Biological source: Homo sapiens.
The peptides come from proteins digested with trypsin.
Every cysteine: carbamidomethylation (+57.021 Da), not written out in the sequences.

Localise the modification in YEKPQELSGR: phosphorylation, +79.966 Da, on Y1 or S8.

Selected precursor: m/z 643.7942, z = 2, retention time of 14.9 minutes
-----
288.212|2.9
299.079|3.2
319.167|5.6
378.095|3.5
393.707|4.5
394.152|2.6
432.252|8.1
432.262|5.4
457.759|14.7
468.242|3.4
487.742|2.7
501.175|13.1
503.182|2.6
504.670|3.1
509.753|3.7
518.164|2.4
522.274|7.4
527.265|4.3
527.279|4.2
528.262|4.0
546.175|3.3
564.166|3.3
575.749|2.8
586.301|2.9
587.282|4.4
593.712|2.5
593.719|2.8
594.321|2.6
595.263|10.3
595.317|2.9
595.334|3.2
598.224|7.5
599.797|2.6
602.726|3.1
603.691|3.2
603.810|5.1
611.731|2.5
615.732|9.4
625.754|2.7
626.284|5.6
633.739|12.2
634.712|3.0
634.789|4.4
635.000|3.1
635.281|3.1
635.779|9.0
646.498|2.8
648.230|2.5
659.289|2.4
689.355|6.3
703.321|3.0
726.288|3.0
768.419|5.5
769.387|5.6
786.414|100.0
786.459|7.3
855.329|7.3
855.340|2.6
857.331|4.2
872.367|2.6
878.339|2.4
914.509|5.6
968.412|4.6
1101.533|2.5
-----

Supporting ion data: y8^2+ at 457.759, b3 at 501.175 and y7 at 786.414. Fit: Y1, not S8. Y[Phospho]EKPQELSGR, modified at Y1.

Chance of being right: 99%
Annotated peaks: 786.414 = y7, 457.759 = y8^2+, 501.175 = b3, 432.252 = y4, 598.224 = b4, 522.274 = y9^2+, 855.329 = b6, 689.355 = y6, 769.387 = y7-17, 914.509 = y8, 319.167 = y3, 968.412 = b7, 393.707 = y7^2+, 634.789 = precursor-18^2+, 468.242 = int(PQEL), 635.281 = precursor-17^2+, 726.288 = b5